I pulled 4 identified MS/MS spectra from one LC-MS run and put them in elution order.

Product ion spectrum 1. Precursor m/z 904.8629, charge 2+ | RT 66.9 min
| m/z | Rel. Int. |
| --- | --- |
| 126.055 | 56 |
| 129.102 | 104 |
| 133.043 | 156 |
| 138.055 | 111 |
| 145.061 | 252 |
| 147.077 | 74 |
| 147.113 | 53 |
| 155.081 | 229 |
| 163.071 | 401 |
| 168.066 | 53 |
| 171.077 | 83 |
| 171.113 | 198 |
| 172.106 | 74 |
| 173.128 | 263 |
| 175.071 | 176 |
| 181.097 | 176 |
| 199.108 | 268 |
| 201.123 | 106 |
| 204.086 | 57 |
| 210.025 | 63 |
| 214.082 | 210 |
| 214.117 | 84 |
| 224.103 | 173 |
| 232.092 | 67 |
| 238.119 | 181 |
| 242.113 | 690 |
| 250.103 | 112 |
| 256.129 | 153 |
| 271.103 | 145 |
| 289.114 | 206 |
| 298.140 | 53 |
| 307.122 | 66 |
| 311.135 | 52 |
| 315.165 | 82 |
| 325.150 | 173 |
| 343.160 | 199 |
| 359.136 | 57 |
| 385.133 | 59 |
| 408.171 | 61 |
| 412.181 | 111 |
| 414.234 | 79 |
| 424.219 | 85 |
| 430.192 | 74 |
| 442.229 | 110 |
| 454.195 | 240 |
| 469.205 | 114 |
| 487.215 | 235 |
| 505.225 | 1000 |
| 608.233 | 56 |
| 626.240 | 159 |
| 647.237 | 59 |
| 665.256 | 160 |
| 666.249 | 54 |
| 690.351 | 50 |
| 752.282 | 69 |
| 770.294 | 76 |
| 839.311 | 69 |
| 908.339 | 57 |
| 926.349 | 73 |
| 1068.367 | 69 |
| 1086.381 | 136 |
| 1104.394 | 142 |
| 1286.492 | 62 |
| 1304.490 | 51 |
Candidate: SLPGSPDGN[+0.9840]GSSSC[+57.0215]PTGSSG
Confidence: very high
Modifications: deamidation on N9 and carbamidomethylation on C14 | Molecular formula: C69H109N21O34S | Source protein: Insulin-like growth factor-binding protein 6 (IGFBP6, P24592) | Protein positions: 221-240 | Organism: Homo sapiens | Order taken from the database: S1-L2, P3-S5, P6-G10, S19-G20
Annotated peaks:
* 163.071 = y2 +SG
* 250.103 = y3 +S
* 307.122 = y4 +G
* 408.171 = y5 +T
* 505.225 = y6 +P
* 665.256 = y7 +C[+57.0215]
* 752.282 = y8 +S
* 839.311 = y9 +S
* 926.349 = y10 +S
* 201.123 = b2 +SL
* 442.229 = b5 +PGS
* 1304.490 = b14
* 145.061 = y2-H2O
* 232.092 = y3-H2O
* 289.114 = y4-H2O
* 487.215 = y6-H2O
* 647.237 = y7-H2O
* 908.339 = y10-H2O
* 424.219 = b5-H2O
* 1286.492 = b14-H2O
* 173.128 = a2
* 414.234 = a5
* 224.103 = PGS-H2O internal
* 238.119 = PTG-H2O internal
* 242.113 = PGS internal
* 256.129 = PTG internal
* 343.160 = PTGS internal
* 359.136 = C[+57.0215]PT internal
* 385.133 = PDGN[+0.9840] internal
* 430.192 = PTGSS internal
* 454.195 = PGSPD internal
* 133.043 = immonium C(cam)

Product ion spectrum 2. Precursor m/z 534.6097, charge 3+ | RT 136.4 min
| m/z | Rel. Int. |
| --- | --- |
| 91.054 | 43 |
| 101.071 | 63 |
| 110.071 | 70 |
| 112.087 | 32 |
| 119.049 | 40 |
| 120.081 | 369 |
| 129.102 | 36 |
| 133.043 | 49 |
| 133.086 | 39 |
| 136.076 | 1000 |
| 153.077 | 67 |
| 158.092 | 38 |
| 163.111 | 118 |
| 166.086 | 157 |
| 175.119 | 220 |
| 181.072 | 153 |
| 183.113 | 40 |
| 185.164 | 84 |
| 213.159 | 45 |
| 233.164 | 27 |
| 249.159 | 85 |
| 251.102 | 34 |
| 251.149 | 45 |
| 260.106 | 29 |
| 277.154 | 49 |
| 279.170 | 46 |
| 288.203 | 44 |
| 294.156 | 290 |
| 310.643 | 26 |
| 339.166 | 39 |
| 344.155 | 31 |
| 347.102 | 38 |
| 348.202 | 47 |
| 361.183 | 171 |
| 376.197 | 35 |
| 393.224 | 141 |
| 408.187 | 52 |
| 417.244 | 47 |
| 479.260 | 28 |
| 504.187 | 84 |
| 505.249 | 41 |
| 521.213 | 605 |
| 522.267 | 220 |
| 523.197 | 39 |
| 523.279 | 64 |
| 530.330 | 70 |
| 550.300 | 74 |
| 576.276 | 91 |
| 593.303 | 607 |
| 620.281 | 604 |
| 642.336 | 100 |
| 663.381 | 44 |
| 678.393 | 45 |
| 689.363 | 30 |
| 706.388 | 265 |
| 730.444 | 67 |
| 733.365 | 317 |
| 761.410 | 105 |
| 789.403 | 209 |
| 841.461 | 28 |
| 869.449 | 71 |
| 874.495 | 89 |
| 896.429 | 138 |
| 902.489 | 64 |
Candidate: [+43.0058]-HLVEALYLVC[+57.0215]GER
Confidence: very high
Modifications: carbamylation on the N-terminus and carbamidomethylation on C10 | Molecular formula: C70H112N20O21S | Order taken from the database: G11-E12
Annotated peaks:
* 175.119 = y1 +R
* 361.183 = y3 +GE
* 521.213 = y4 +C[+57.0215]
* 620.281 = y5 +V
* 310.643 = y5^2+
* 733.365 = y6 +L
* 896.429 = y7 +Y
* 181.072 = b1 +[+43.0058]-H
* 294.156 = b2 +L
* 393.224 = b3 +V
* 522.267 = b4 +E
* 593.303 = b5 +A
* 706.388 = b6 +L
* 869.449 = b7 +Y
* 158.092 = y1-NH3
* 344.155 = y3-NH3
* 504.187 = y4-NH3
* 153.077 = a1
* 678.393 = a6
* 841.461 = a7
* 185.164 = LV-CO internal
* 213.159 = LV internal
* 249.159 = LY-CO internal
* 260.106 = VC[+57.0215] internal
* 277.154 = LY internal
* 347.102 = C[+57.0215]GE internal
* 110.071 = immonium H
* 112.087 = immonium R-NH3
* 133.043 = immonium C(cam)
* 136.076 = immonium Y

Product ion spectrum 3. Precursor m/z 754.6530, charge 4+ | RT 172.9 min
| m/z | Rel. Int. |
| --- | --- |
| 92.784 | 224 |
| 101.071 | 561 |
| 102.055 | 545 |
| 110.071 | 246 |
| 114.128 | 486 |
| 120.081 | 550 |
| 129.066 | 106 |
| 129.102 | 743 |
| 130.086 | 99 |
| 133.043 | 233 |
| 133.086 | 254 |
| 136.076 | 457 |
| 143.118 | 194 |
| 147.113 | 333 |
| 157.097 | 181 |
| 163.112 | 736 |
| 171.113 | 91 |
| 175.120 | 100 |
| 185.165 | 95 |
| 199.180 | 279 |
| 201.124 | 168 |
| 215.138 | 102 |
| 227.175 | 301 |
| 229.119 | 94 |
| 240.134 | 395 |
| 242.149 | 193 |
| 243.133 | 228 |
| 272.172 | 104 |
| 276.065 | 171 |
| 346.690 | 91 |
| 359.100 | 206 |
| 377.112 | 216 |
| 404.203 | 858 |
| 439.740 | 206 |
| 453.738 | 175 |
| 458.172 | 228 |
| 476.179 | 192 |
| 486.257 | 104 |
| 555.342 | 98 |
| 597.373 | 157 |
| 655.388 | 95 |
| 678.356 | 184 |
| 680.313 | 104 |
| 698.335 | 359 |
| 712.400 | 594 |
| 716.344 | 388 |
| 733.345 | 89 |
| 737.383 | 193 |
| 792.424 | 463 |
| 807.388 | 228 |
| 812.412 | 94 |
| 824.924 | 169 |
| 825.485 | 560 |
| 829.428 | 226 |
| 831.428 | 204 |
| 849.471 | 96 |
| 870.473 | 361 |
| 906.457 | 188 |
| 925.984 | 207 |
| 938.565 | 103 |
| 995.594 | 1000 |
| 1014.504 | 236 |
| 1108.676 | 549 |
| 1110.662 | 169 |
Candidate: YREKVETELQGVC[+57.0215]DTVLGLLDSHLIK
Confidence: high
Modifications: carbamidomethylation on C13 | Molecular formula: C132H219N35O43S | Source protein: 14-3-3 protein sigma (SFN, P31947) | Protein positions: 84-109 | Organism: Homo sapiens | Order taken from the database: Y1-T7, E8-Q10, G11-V12, C13-V16, S22-I25
Annotated peaks:
* 147.113 = y1 +K
* 597.373 = y5
* 712.400 = y6 +D
* 825.485 = y7 +L
* 938.565 = y8 +L
* 995.594 = y9 +G
* 1108.676 = y10 +L
* 792.424 = y14^2+
* 870.473 = y16^2+ +GV
* 453.738 = b7^2+
* 129.102 = y1-H2O
* 130.086 = y1-NH3
* 925.984 = y17-NH3^2+
* 359.100 = C[+57.0215]DT-H2O internal
* 377.112 = C[+57.0215]DT internal
* 476.179 = VC[+57.0215]DT internal
* 486.257 = EKVE internal
* 101.071 = immonium Q
* 102.055 = immonium E
* 110.071 = immonium H
* 133.043 = immonium C(cam)
* 136.076 = immonium Y

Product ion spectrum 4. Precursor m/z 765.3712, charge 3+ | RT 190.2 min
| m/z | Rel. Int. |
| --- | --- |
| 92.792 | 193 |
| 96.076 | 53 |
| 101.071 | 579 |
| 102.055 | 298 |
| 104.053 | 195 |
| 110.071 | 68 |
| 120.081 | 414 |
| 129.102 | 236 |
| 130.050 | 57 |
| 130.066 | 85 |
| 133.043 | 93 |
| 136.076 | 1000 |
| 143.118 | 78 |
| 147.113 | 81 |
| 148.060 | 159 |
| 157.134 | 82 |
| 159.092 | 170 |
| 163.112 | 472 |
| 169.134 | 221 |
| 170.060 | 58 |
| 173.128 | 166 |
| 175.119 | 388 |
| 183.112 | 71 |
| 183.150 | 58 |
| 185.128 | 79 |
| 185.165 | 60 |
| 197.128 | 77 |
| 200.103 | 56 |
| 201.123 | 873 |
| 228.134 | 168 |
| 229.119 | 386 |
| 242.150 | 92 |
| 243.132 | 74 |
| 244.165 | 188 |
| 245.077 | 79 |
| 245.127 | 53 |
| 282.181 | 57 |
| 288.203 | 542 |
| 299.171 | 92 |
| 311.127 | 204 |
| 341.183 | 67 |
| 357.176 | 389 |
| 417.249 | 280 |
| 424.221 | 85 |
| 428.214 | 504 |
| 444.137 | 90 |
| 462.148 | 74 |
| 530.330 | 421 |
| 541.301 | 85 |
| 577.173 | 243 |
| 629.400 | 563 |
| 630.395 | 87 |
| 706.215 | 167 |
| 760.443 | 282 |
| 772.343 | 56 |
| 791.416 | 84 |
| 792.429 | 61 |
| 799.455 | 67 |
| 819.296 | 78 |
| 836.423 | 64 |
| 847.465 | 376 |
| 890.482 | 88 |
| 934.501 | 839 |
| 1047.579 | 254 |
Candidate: LQAIC[+57.0215]GISC[+57.0215]DELSSMVLELR
Confidence: high
Modifications: carbamidomethylation on C5 and carbamidomethylation on C9 | Molecular formula: C95H164N26O33S3 | Source protein: Thrombospondin-1 (THBS1, P07996) | Protein positions: 266-285 | Organism: Homo sapiens | Order taken from the database: L1-Q2, A3-E11
Annotated peaks:
* 175.119 = y1 +R
* 288.203 = y2 +L
* 417.249 = y3 +E
* 530.330 = y4 +L
* 629.400 = y5 +V
* 760.443 = y6 +M
* 847.465 = y7 +S
* 934.501 = y8 +S
* 1047.579 = y9 +L
* 242.150 = b2 +LQ
* 101.071 = immonium Q
* 102.055 = immonium E
* 104.053 = immonium M
* 133.043 = immonium C(cam)

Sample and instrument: The specimen is from Homo sapiens. The study compares the proteins secreted by human tracheal/bronchial epithelial cells (hBEC) and small airway epithelial cells (hSAEC), with and without RSV infection. It profiles both culture supernatants and isolated exosomes. A workflow set up in telomerase-immortalized cells was then applied to three independently derived primary cultures. Culture supernatants and isolated exosomes from mock- or RSV-infected epithelial cells; quantitative shotgun proteomics on a Q Exactive. MS/MS fragmentation: HCD.